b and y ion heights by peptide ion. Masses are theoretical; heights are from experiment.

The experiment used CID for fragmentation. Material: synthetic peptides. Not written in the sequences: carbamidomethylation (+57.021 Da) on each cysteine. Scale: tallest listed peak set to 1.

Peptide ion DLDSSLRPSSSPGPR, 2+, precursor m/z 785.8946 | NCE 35
426.246(0.05) [y4]
513.278(0.02) [y5]
518.209(0.01) [b5]
570.810(0.02) [y11(2+)]
614.326(1.00) [y12(2+)]
671.839(0.06) [y13(2+)]
728.381(0.64) [y14(2+)]
1058.511(0.01) [b10]
1145.543(0.07) [b11]
1299.618(0.03) [b13]

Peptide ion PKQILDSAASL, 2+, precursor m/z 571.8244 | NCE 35
219.134(0.47) [y2]
226.155(0.12) [b2]
290.171(0.13) [y3]
290.694(0.01) [b5(2+)]
348.208(0.02) [b6(2+)]
354.214(0.11) [b3]
361.208(0.04) [y4]
391.724(0.04) [b7(2+)]
427.243(0.08) [b8(2+)]
448.240(0.43) [y5]
462.761(0.20) [b9(2+)]
467.298(0.39) [b4]
506.277(0.74) [b10(2+)]
523.298(0.01) [y10(2+)]
563.267(0.85) [y6]
580.382(0.44) [b5]
676.351(0.30) [y7]
695.409(0.70) [b6]
782.441(0.20) [b7]
789.435(0.06) [y8]
853.478(0.38) [b8]
917.494(0.08) [y9]
924.515(1.00) [b9]
1011.547(0.16) [b10]
1045.589(0.02) [y10]

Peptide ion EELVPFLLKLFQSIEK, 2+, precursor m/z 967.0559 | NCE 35
372.177(0.14) [b3]
471.245(0.09) [b4]
476.271(0.08) [y4]
604.330(0.05) [y5]
609.876(0.03) [y10(2+)]
683.411(0.02) [y11(2+)]
729.424(0.03) [b12(2+)]
731.937(1.00) [y12(2+)]
751.398(0.09) [y6]
781.471(0.14) [y13(2+)]
828.450(0.05) [b7]
829.482(0.05) [b14(2+)]
838.013(0.05) [y14(2+)]
864.483(0.16) [y7]
894.003(0.05) [b15(2+)]
902.535(0.09) [y15(2+)]
941.534(0.03) [b8]
992.578(0.12) [y8]
1105.662(0.11) [y9]
1182.713(0.05) [b10]
1218.746(0.03) [y10]
1329.782(0.02) [b11]
1365.814(0.02) [y11]
1462.867(0.47) [y12]

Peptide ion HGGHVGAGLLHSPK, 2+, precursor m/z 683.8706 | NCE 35
195.088(0.05) [b2]
244.166(0.23) [y2]
252.109(0.10) [b3]
308.651(0.01) [b7(2+)]
331.198(0.22) [y3]
389.168(0.16) [b4]
393.704(0.04) [b9(2+)]
440.256(0.04) [y9(2+)]
450.246(0.10) [b10(2+)]
468.257(0.12) [y4]
488.236(0.60) [b5]
518.775(0.15) [b11(2+)]
545.258(0.15) [b6]
558.320(0.13) [y11(2+)]
562.291(0.48) [b12(2+)]
581.341(0.09) [y5]
586.830(0.47) [y12(2+)]
610.818(0.19) [b13(2+)]
615.341(0.61) [y13(2+)]
616.295(0.25) [b7]
694.425(0.03) [y6]
751.446(0.20) [y7]
786.401(0.15) [b9]
822.483(0.13) [y8]
879.505(1.00) [y9]
899.485(0.39) [b10]
978.573(0.38) [y10]
1036.544(0.47) [b11]
1115.632(0.19) [y11]
1123.576(0.41) [b12]
1172.653(0.34) [y12]
1220.628(0.03) [b13]
1229.675(0.06) [y13]

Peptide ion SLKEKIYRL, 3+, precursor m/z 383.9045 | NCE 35
201.123(0.07) [b2]
282.679(0.18) [y4(2+)]
288.203(0.03) [y2]
293.682(0.03) [b5(2+)]
329.218(0.02) [b3]
346.726(0.46) [y5(2+)]
350.224(0.15) [b6(2+)]
411.248(0.04) [y6(2+)]
451.266(0.40) [y3]
458.261(0.07) [b4]
475.295(1.00) [y7(2+)]
509.806(0.01) [b8(2+)]
531.837(0.11) [y8(2+)]
564.350(0.10) [y4]
586.356(0.10) [b5]
692.445(0.02) [y5]
821.488(0.02) [y6]

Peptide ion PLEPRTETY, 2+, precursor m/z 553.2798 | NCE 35
182.081(0.17) [y1]
211.144(0.31) [b2]
283.129(0.06) [y2]
297.174(0.01) [b5(2+)]
340.187(0.34) [b3]
347.698(0.01) [b6(2+)]
383.690(0.01) [y6(2+)]
412.171(0.06) [y3]
437.239(0.03) [b4]
448.211(0.04) [y7(2+)]
462.743(0.40) [b8(2+)]
504.753(0.02) [y8(2+)]
513.219(0.03) [y4]
593.341(0.02) [b5]
669.320(0.02) [y5]
694.388(0.02) [b6]
766.373(1.00) [y6]
823.431(0.11) [b7]
895.416(0.66) [y7]
924.479(0.15) [b8]
1008.500(0.11) [y8]

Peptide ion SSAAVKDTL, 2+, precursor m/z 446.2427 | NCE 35
132.102(0.05) [y1]
175.071(0.29) [b2]
233.150(0.04) [y2]
246.108(0.24) [b3]
317.146(0.42) [b4]
330.172(0.03) [b7(2+)]
348.177(0.04) [y3]
359.211(0.25) [y7(2+)]
380.695(0.11) [b8(2+)]
402.727(0.07) [y8(2+)]
416.214(0.42) [b5]
476.271(0.78) [y4]
544.309(0.04) [b6]
575.340(1.00) [y5]
646.377(0.73) [y6]
659.336(0.08) [b7]
717.414(0.89) [y7]
760.384(0.42) [b8]
804.446(0.02) [y8]

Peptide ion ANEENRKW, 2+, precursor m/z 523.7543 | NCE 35
186.087(0.21) [b2]
205.097(0.27) [y1]
302.172(0.02) [y4(2+)]
315.130(0.16) [b3]
333.192(0.08) [y2]
357.662(0.05) [b6(2+)]
366.693(0.11) [y5(2+)]
421.709(0.06) [b7(2+)]
431.214(1.00) [y6(2+)]
444.173(0.08) [b4]
488.236(0.55) [y7(2+)]
489.293(0.19) [y3]
558.215(0.03) [b5]
603.336(0.42) [y4]
714.317(0.29) [b6]
732.379(0.52) [y5]
842.411(0.58) [b7]
861.421(0.34) [y6]